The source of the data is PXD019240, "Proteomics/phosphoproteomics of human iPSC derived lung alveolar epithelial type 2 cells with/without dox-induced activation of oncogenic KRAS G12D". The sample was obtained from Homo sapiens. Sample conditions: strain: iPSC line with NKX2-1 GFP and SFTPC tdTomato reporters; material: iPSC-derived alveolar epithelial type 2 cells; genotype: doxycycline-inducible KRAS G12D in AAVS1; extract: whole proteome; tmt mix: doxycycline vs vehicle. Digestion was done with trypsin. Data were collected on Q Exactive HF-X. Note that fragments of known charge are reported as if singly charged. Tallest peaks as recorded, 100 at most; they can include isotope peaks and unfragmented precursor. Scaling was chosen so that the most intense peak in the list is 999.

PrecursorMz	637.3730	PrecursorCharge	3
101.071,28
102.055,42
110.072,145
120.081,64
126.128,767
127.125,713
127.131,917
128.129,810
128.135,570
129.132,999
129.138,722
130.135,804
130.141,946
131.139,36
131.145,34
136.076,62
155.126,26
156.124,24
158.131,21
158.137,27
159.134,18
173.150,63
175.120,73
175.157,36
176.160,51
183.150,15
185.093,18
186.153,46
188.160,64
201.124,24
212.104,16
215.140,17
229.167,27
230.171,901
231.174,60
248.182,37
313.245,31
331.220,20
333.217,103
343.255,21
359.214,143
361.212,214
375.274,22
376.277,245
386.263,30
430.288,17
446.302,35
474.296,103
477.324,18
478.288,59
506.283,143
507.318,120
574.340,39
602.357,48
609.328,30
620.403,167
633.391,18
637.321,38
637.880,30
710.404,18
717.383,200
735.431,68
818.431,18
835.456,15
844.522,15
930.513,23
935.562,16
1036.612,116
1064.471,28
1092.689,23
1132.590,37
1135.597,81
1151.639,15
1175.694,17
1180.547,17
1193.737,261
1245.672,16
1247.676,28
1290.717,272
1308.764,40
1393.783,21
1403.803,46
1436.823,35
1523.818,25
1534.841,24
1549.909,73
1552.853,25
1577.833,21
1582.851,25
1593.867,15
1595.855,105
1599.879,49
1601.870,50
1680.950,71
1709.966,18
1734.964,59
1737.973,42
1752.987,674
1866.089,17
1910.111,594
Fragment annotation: {"376.277": "y(1) +K[+229.1629]", "507.318": "y(2) +M", "620.403": "y(3) +I", "735.431": "y(4) +D", "1092.689": "y(5) +K[+229.1629]", "1193.737": "y(6) +T", "1308.764": "y(7) +D", "1436.823": "y(8) +Q", "1549.909": "y(9) +L", "361.212": "b(1) +[+229.1629]-M", "474.296": "b(2) +L", "602.357": "b(3) +Q", "717.383": "b(4) +D", "818.431": "b(5) +T", "1175.694": "b(6) +K[+229.1629]", "1290.717": "b(7) +D", "1403.803": "b(8) +I", "1534.841": "b(9) +M", "359.214": "y(4)-H2O++", "710.404": "y(8)-NH3++", "333.217": "a(1)", "446.302": "a(2)", "1910.111": "precursor", "574.340": "int. DTK[+229.1629]", "101.071": "Q immonium", "230.171": "tag ion", "126.128": "reporter ion", "127.125": "reporter ion", "127.131": "reporter ion", "128.129": "reporter ion", "128.135": "reporter ion", "129.132": "reporter ion", "129.138": "reporter ion", "130.135": "reporter ion", "130.141": "reporter ion", "131.139": "reporter ion", "131.145": "reporter ion", "231.174": "tag ion M+1"}
Best hit: [+229.1629]-MLQDTK[+229.1629]DIMK[+229.1629]
Probability correct: 99%
Monoisotopic mass: 1909.0985 Da | Backbone bonds with an ion: 9 of 9 | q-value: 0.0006 | Protein match: Actin-binding protein WASF2 (WASF2, Q9Y6W5) | Precursor neutral mass: 1909.097 Da